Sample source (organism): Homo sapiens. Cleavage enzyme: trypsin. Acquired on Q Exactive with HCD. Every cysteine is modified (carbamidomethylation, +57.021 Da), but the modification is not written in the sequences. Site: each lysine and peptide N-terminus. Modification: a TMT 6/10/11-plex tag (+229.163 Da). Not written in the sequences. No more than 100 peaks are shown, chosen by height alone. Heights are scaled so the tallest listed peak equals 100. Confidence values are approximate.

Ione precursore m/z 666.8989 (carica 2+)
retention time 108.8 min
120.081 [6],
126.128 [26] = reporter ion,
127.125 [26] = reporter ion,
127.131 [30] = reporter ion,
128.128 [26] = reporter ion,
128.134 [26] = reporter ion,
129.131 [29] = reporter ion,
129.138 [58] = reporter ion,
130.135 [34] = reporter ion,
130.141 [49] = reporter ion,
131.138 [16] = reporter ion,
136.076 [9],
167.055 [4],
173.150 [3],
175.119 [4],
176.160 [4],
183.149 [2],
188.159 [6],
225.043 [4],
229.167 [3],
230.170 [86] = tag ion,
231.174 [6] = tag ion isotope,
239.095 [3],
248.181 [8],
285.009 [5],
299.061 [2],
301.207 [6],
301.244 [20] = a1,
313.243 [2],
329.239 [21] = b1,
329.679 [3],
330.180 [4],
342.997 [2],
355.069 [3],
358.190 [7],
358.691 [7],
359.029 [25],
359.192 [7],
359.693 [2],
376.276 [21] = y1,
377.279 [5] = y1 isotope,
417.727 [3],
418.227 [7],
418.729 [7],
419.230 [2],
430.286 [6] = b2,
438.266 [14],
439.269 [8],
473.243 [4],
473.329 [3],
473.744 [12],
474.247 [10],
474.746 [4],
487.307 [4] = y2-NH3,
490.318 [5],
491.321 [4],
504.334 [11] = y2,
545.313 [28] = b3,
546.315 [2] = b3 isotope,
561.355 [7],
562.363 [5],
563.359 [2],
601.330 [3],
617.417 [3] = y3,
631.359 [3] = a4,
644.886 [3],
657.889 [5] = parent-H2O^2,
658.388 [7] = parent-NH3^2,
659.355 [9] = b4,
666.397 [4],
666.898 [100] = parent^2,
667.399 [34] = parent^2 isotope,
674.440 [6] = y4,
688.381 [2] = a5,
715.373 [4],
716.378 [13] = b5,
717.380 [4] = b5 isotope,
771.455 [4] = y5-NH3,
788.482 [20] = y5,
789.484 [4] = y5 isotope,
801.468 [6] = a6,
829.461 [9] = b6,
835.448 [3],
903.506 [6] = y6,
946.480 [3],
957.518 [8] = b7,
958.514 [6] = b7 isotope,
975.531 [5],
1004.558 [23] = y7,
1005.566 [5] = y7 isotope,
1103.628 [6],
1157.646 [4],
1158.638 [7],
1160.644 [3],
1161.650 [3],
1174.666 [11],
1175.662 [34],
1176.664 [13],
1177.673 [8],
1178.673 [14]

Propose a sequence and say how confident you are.
VTDNGLQK
Posterior probability: 99%

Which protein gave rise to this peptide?
Hexokinase-2 (HK2, P52789), residues 97 to 104.